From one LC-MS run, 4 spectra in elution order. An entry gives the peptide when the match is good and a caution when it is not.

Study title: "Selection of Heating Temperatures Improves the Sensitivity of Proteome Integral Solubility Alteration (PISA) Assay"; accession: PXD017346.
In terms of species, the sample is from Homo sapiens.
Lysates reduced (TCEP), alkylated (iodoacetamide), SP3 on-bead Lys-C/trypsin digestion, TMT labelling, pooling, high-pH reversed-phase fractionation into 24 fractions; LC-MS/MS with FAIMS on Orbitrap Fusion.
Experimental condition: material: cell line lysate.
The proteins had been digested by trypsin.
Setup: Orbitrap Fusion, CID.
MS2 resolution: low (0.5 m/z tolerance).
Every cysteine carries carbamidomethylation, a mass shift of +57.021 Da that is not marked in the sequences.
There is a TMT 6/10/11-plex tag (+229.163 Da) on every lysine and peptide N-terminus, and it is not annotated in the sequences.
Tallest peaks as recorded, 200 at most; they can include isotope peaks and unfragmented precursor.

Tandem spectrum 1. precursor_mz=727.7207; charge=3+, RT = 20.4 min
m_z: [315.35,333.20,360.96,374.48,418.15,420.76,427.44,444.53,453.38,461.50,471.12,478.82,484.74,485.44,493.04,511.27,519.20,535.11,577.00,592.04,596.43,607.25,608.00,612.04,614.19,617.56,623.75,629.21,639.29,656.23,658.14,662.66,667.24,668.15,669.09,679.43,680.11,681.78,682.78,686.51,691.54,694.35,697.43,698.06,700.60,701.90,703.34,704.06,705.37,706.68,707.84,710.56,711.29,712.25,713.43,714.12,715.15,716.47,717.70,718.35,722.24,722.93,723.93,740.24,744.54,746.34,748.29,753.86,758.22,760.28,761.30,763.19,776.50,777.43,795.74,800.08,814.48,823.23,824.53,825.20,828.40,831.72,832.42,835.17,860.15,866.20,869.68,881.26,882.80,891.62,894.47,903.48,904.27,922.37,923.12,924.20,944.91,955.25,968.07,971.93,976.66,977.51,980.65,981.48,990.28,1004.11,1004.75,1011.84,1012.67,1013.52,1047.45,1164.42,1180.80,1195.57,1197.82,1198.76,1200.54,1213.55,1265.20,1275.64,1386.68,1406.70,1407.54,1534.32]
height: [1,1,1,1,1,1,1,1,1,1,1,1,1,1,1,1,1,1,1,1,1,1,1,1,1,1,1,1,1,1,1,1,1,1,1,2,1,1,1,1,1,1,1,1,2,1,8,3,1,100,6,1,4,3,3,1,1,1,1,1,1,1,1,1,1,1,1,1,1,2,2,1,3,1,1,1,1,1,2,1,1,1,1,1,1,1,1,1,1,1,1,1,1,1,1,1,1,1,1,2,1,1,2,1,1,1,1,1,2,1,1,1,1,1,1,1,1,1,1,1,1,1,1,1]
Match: MGTPVPRPPQDM[Oxidation]GQIGVR 50%; M[Oxidation]GTPVPRPPQDMGQIGVR 10%
Positional isomers that this scan does not fully resolve.
Explained peaks, assuming the first: 776.50: y7+; 703.34: b11++; 777.43: y7+ iso1

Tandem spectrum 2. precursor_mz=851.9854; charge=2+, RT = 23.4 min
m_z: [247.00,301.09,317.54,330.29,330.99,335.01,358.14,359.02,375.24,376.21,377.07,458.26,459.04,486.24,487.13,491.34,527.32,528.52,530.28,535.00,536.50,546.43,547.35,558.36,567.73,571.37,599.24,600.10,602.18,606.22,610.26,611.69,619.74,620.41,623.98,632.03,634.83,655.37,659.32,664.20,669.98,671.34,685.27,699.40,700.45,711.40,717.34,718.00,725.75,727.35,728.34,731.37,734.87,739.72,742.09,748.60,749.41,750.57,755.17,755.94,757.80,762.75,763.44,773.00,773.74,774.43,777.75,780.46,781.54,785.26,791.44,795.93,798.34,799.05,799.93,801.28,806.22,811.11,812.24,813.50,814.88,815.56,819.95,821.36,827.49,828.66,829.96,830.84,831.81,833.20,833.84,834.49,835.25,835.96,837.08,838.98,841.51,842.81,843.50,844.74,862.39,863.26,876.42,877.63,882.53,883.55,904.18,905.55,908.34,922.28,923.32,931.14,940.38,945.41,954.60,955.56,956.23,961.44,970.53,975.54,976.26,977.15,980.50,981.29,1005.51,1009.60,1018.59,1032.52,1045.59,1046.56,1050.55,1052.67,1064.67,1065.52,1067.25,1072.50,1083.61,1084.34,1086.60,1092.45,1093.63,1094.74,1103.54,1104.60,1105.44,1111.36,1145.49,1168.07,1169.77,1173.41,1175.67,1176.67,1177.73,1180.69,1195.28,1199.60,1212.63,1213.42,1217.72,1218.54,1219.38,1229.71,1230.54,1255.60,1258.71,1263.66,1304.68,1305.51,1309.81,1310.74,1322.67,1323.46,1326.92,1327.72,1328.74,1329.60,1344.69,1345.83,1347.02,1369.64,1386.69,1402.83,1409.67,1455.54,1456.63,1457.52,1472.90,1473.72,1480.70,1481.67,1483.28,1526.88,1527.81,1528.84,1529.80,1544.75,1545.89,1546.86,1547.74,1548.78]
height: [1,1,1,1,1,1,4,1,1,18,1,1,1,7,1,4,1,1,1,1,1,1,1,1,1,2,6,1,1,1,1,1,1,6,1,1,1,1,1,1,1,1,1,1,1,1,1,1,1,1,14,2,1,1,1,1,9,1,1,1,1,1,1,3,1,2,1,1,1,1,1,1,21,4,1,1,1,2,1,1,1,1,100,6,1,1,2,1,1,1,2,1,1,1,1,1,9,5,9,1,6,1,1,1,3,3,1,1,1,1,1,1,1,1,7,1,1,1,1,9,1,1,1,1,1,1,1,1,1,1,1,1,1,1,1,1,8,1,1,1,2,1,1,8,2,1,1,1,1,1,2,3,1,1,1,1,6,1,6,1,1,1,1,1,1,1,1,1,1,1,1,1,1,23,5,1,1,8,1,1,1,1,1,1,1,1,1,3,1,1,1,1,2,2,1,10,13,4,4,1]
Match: QQLELLEEDK 99%
Modified residues: only the fixed ones
Explained peaks: 376.21: y1+; 491.34: y2+; 620.41: y3+; 749.41: y4+; 862.39: y5+; 975.54: y6+; 1104.60: y7+; 1217.72: y8+; 1345.83: y9+; 358.14: b1+; 486.24: b2+; 599.24: b3+; 728.34: b4+; 841.51: b5+; 954.60: b6+; 1083.61: b7+; 1212.63: b8+; 1327.72: b9+; 377.07: y1+ iso1; 487.13: b2+ iso1; 600.10: b3+ iso1; 750.57: y4+ iso1; 863.26: y5+ iso1; 955.56: b6+ iso1; 1105.44: y7+ iso1; 1218.54: y8+ iso1; 1347.02: y9+ iso1

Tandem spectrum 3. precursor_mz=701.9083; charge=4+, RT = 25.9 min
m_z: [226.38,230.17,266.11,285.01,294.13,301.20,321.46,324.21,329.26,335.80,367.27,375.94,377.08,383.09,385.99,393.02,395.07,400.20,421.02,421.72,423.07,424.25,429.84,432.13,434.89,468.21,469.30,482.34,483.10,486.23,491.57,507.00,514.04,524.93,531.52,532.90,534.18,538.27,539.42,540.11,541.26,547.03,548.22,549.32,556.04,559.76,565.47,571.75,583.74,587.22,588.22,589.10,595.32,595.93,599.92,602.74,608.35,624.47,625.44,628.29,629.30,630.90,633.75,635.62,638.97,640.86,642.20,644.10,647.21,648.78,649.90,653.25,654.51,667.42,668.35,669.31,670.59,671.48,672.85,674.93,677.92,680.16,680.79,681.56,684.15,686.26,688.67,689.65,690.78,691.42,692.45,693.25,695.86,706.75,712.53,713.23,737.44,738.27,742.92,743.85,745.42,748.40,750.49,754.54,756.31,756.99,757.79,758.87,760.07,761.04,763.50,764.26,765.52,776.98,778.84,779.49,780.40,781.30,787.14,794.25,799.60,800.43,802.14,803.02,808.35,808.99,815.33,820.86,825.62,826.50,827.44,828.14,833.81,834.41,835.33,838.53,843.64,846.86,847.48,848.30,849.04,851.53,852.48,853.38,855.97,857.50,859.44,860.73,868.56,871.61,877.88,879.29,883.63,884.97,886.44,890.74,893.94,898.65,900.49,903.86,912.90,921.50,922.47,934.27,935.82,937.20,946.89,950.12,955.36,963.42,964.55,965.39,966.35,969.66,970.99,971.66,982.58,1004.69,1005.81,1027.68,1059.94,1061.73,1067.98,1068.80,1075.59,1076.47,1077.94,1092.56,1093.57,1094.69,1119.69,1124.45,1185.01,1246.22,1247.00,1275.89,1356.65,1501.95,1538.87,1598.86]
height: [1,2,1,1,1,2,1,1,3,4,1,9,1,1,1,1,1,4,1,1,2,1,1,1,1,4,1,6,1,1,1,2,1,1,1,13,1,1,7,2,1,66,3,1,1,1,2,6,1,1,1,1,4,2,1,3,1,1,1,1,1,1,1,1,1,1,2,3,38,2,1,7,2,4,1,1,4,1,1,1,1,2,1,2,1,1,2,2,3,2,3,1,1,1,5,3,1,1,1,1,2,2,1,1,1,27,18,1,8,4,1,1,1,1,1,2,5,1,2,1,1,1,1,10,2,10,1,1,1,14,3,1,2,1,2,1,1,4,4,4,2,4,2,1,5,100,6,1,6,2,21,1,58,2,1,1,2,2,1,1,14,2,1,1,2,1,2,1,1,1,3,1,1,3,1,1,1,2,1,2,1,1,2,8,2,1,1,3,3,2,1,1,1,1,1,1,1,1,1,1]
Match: VGQRPPVEPPPEPTLLALQRPQR 99%
Modified residues: only the fixed ones
Explained peaks: 400.20: y3+; 868.56: y7+; 647.21: y11++; 760.07: y13++; 921.50: y16++; 826.50: y22+++; 329.26: b1+; 670.59: b4+; 335.80: b4++; 1092.56: b8+; 547.03: b8++; 595.32: b9++; 644.10: b10++; 692.45: b11++; 756.99: b12++; 855.97: b14++; 877.88: b22+++; 667.42: y5-NH3+; 780.40: y6-NH3+; 851.53: y7-NH3+; 964.55: y8-NH3+; 1075.59: b8-NH3+; 668.35: y5-NH3+ iso1; 671.48: b4+ iso1; 781.30: y6-NH3+ iso1; 852.48: y7-NH3+ iso1; 965.39: y8-NH3+ iso1; 1076.47: b8-NH3+ iso1

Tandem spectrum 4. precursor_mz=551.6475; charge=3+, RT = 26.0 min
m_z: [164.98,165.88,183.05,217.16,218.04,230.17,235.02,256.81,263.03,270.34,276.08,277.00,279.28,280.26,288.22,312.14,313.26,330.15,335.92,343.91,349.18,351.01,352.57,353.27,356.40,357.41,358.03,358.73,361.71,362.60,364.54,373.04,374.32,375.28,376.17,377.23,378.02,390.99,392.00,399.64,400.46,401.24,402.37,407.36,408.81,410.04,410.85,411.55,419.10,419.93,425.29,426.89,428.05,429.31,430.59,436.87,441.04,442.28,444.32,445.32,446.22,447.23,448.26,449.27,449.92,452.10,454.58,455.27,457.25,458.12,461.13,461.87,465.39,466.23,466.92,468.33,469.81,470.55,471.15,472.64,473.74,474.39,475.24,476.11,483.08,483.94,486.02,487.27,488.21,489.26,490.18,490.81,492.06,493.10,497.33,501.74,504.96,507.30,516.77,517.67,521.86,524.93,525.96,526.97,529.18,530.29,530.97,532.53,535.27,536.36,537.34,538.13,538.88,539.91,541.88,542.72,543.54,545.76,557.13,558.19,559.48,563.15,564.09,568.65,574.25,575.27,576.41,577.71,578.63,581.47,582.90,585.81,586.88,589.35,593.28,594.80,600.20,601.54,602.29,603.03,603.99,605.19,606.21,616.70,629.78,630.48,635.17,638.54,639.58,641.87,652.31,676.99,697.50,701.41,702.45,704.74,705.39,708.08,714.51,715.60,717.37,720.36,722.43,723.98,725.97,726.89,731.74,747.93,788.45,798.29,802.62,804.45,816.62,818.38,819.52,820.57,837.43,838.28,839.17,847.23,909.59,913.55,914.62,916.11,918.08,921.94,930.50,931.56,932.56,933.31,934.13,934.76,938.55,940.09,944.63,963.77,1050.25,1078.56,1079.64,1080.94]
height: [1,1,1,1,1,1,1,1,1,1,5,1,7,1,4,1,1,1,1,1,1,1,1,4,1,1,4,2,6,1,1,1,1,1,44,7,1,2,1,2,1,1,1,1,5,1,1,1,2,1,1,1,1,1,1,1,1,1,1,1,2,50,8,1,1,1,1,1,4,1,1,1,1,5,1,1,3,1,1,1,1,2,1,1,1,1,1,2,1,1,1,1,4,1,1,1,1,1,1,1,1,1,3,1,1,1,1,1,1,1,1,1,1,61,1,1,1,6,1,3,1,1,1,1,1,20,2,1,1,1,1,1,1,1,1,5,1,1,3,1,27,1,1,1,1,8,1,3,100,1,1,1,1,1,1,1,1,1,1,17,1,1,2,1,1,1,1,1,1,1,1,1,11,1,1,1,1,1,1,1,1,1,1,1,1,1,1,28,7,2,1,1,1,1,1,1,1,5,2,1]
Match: SGIDITDFQAK 99%
Modified residues: only the fixed ones
Explained peaks: 376.17: y1+; 447.23: y2+; 575.27: y3+; 288.22: y3++; 722.43: y4+; 361.71: y4++; 419.10: y5++; 469.81: y6++; 602.29: b4+; 715.60: b5+; 816.62: b6+; 408.81: b6++; 931.56: b7+; 466.23: b7++; 1078.56: b8+; 539.91: b8++; 603.99: b9++; 639.58: b10++; 457.25: b7-H2O++; 594.80: b9-H2O++; 630.48: b10-H2O++; 545.76: precursor-H2O+++; 377.23: y1+ iso1; 448.26: y2+ iso1; 576.41: y3+ iso1; 932.56: b7+ iso1; 1079.64: b8+ iso1